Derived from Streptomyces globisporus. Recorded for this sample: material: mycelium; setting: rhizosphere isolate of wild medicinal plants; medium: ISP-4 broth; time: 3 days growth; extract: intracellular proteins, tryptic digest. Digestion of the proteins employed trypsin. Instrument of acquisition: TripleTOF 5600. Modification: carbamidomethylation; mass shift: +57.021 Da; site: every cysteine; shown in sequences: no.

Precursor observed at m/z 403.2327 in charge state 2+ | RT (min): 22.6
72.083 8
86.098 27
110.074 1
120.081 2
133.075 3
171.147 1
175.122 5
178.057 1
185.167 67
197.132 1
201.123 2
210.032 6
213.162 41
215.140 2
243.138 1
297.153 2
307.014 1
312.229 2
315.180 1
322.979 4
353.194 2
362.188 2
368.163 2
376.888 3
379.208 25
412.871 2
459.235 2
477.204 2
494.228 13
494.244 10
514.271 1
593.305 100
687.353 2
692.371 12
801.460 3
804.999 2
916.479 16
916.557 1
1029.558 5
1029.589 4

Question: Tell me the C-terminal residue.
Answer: Arginine, written R.

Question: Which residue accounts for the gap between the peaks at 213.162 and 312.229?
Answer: The step is 99.067; valine (V) has residue mass 99.068 and matches it.

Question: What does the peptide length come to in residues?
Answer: 7 residues in total.

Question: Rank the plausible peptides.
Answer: LVVDGFR
Match probability: 99%

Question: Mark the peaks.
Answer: y1 175.122, y3 379.208, y4 494.228, y5 593.305, y5^2+ 297.153, y6 692.371, b2 213.162, b3 312.229, y3-17 362.188, y4-17 477.204, a2 185.167, immonium V 72.083, immonium L/I 86.098, immonium F 120.081

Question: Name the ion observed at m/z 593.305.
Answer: The peak at m/z 593.305 is assigned to y5, which represents the last 5 residues (VDGFR), charge 1+.